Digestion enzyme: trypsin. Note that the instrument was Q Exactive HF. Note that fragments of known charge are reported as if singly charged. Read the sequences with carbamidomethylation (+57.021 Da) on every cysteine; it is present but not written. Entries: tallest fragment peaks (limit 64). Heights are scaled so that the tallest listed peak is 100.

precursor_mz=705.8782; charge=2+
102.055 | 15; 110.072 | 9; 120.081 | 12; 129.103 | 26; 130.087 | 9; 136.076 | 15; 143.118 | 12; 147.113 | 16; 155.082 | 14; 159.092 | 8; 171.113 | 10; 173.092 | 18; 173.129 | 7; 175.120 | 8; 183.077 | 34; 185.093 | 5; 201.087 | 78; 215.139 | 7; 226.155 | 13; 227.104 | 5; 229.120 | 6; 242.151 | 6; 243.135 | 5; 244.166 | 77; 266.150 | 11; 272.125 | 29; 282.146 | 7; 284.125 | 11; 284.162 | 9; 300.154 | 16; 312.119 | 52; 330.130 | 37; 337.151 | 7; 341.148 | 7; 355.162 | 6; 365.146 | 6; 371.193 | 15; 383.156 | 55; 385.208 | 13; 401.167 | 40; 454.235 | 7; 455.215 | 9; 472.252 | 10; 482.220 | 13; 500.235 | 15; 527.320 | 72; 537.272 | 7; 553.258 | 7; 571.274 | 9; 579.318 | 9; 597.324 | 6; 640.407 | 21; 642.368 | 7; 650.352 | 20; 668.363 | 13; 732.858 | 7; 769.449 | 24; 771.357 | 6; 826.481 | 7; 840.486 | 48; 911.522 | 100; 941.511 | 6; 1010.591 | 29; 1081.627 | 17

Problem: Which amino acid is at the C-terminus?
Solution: K, lysine.

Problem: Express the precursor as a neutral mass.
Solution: First m/z − 1.00728, then × 2: 1409.742 Da.

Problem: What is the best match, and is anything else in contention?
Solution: EAEAVAAELPSVPK - 99%

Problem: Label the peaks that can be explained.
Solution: 147.113 (y1), 244.166 (y2), 527.320 (y5), 640.407 (y6), 769.449 (y7), 840.486 (y8), 911.522 (y9), 1010.591 (y10), 1081.627 (y11), 201.087 (b2), 330.130 (b3), 401.167 (b4), 500.235 (b5), 571.274 (b6), 771.357 (b8), 129.103 (y1-H2O), 130.087 (y1-NH3), 226.155 (y2-H2O), 597.324 (y12-NH3++), 183.077 (b2-H2O), 312.119 (b3-H2O), 383.156 (b4-H2O), 553.258 (b6-H2O), 102.055 (a1), 173.092 (a2), 143.118 (AV-CO internal), 171.113 (AV internal), 185.093 (PS internal), 215.139 (EL-CO internal), 242.151 (AVA internal), 243.135 (EL internal), 266.150 (PSV-H2O internal), 272.125 (AEA internal), 282.146 (EAV-H2O internal), 284.162 (PSV internal), 300.154 (EAV internal), 371.193 (AEAV internal), 385.208 (AAEL internal)